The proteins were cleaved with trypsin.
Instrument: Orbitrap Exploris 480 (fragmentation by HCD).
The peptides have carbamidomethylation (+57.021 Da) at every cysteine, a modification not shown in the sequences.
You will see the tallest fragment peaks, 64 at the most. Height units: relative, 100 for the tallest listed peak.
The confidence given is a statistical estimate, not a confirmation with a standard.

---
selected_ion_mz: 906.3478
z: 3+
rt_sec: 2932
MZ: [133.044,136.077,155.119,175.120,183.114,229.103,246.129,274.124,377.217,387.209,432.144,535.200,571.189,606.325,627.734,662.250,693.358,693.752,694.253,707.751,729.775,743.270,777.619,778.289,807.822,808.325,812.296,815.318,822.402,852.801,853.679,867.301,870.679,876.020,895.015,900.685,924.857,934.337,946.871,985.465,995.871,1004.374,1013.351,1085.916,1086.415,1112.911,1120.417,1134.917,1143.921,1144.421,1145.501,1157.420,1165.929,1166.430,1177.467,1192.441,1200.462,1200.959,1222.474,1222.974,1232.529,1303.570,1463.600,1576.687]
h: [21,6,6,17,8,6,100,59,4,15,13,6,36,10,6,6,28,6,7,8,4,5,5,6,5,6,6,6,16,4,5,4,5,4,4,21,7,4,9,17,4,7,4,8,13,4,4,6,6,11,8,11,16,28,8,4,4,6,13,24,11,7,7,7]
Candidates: {"CLICYDYDLCASCYESGATTTR and a calcium ion in place of two protons (+37.947 Da), position not fixed by the fragments": "90%"}
Measured neutral mass: 2716.022 Da
Interpreted peaks: a1 133.044; immonium Y 136.077; y1 175.120; a2 246.129; b2 274.124; y3 377.217; b3 387.209; y6 606.325; y7 693.358; y19+++ 777.619; y20+++ 815.318; y8 822.402; precursor-NH3+++ 900.685; y16++ 946.871; y9 985.465; y17-NH3++ 995.871; y17++ 1004.374; y18++ 1085.916; y18++ 13C 1086.415; y10 1145.501; y19-NH3++ 1157.420; y19++ 1165.929; y19++ 13C 1166.430; y20++ 1222.474; y20++ 13C 1222.974; y11 1232.529; y12 1303.570; y13 1463.600; y14 1576.687